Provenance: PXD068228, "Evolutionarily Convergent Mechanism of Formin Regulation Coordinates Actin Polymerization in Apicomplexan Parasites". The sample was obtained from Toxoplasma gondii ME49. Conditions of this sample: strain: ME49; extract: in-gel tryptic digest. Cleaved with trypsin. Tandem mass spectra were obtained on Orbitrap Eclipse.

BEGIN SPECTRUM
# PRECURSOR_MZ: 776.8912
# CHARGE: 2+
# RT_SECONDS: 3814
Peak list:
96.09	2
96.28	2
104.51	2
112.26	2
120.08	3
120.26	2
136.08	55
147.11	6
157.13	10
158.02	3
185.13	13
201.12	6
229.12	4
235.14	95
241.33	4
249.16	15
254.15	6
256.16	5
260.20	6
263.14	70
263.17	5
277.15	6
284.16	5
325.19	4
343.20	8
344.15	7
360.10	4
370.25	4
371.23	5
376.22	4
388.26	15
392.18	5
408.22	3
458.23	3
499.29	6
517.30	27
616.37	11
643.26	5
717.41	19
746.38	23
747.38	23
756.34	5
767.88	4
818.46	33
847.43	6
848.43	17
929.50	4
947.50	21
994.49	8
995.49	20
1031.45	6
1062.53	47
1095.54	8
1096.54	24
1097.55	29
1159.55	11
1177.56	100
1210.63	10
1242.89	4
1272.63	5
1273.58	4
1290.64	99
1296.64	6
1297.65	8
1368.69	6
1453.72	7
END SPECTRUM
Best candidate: VYLDDETTVEQLK
Estimated probability: 99%
Runners-up: nothing close
Modifications: none
Formula: C68H109N15O26
Calculated mass: 1551.7668 Da
Bond coverage: 11 of 12
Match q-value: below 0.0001
Taxon: Toxoplasma gondii
Labelled peaks:
136.08  immonium Y
147.11  y1
201.12  int(TV)
229.12  int(LD)
235.14  a2
249.16  int(YL-CO)
260.20  y2
263.14  b2
277.15  int(YL)
344.15  int(LDD)
360.10  int(DDE)
371.23  y3-NH3
388.26  y3
392.18  int(YLD)
499.29  y4-H2O
517.30  y4
616.37  y5
717.41  y6
767.88  precursor-H2O++
818.46  y7
929.50  y8-H2O
947.50  y8
1062.53  y9
1159.55  y10-H2O
1177.56  y10
1272.63  y11-H2O
1290.64  y11